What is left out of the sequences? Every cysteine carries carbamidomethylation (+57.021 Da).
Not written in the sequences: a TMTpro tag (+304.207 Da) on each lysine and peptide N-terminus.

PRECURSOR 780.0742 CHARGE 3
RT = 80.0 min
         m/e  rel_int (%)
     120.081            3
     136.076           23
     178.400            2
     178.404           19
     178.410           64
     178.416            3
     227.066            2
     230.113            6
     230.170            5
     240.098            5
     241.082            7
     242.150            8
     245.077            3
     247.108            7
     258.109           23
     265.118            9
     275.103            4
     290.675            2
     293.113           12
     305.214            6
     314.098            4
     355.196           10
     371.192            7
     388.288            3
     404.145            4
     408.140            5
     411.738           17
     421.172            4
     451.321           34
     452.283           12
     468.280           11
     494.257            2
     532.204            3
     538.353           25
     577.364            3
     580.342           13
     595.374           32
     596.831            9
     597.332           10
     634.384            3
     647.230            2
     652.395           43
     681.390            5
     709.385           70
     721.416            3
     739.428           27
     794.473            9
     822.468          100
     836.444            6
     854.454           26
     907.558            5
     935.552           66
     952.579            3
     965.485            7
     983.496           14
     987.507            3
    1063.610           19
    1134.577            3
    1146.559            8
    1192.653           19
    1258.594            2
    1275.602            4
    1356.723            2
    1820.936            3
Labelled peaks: 120.08 -> imm(F), 136.08 -> imm(Y), 227.07 -> internal-ED-H2O, 230.11 -> internal-QE-CO, 240.10 -> internal-QE-H2O, 242.15 -> internal-IQ, 245.08 -> internal-ED, 258.11 -> internal-QE, 265.12 -> internal-EY-CO, 275.10 -> internal-EY-H2O, 293.11 -> internal-EY, 305.21 -> whole tag, 371.19 -> internal-QEL, 408.14 -> internal-YED, 421.17 -> internal-QEY, 451.32 -> y1, 452.28 -> b1, 538.35 -> y2, 577.36 -> y3-H2O, 580.34 -> b2, 595.37 -> y3, 634.38 -> y4-H2O, 652.40 -> y4, 681.39 -> a3, 709.39 -> b3, 721.42 -> y5-H2O, 739.43 -> y5, 794.47 -> a4, 822.47 -> b4, 836.44 -> y6-H2O, 854.45 -> y6, 907.56 -> a5, 935.55 -> b5, 965.49 -> y7-H2O, 983.50 -> y7, 1063.61 -> b6, 1146.56 -> y8, 1192.65 -> b7, 1275.60 -> y9
Candidate: FQELIQEYEDSGGSK (secure)
Modified residues: only the fixed ones
Chemical formula: C91[13C]14H162N20[15N]4O35
Theoretical neutral mass: 2337.1986 Da
Precursor mass error: +0.9 ppm
Intensity explained: 77%
Cleavages seen: 14 of 14
Order taken from the database: none

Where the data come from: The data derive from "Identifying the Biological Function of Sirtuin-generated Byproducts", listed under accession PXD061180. In terms of species, the sample is from Homo sapiens. Sample details: strain: HCT116; material: cell lysate; extract: soluble fraction after 48-58 °C heat gradient; multiplexed treatments: water control, O-acetyl-ADP-ribose, ADP-ribose, nicotinamide, NAD, AMP (1 mM each). Protease used: trypsin. Instrument: Orbitrap Fusion Lumos, HCD.